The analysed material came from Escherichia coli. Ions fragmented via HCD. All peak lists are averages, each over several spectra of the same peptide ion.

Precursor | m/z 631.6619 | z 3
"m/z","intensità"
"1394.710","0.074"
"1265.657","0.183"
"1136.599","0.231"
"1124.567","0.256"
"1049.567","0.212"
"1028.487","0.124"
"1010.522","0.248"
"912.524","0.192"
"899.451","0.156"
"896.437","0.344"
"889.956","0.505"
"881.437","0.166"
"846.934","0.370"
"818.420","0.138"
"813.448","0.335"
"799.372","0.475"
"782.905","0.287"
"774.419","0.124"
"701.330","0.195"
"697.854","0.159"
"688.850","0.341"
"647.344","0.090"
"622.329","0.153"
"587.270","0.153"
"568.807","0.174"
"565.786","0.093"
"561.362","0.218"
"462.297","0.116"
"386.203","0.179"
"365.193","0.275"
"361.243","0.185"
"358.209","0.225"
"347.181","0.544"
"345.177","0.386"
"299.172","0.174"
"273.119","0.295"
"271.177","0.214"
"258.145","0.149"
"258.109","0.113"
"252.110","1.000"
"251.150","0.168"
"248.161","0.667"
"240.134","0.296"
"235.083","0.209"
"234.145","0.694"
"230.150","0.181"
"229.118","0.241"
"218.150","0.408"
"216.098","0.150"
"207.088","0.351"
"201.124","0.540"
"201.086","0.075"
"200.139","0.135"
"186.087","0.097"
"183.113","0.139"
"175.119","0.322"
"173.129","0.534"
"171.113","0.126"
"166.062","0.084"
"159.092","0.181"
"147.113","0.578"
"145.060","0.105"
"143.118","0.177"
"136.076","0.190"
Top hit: ISGAGIQ[+0.9840]ESHVHDVTITK, 0.99
Mods: deamidation on Q7
Theoretical neutral mass: 1891.9640 Da
Residues whose order the peaks leave open: I1-S2, H12-D13
Ions assigned:
* 248.161 = y(2)
* 147.113 = y(1)
* 201.124 = b(2)
* 173.129 = a(2)
* 846.934 = y(16)++
* 688.850 = y(12)-H2O++
* 813.448 = y(7)
* 240.134 = b(3)-H2O
* 273.119 = internal-SGAG
* 782.905 = y(14)++
* 1136.599 = y(10)
* 358.209 = a(5)
* 561.362 = y(5)
* 1049.567 = y(9)
* 912.524 = y(8)
* 361.243 = y(3)
* 1265.657 = y(11)
* 230.150 = a(3)
* 386.203 = b(5)
* 143.118 = internal-GI-CO
* 568.807 = y(10)++
* 299.172 = internal-GAGI
* 881.437 = y(17)-H2O++
* 697.854 = y(12)++
* 216.098 = internal-SGA
* 258.145 = b(3)
* 183.113 = b(2)-H2O
* 818.420 = y(15)++
* 171.113 = internal-GI
* 462.297 = y(4)
* 145.060 = internal-SG
* 186.087 = internal-GAG
* 1394.710 = y(12)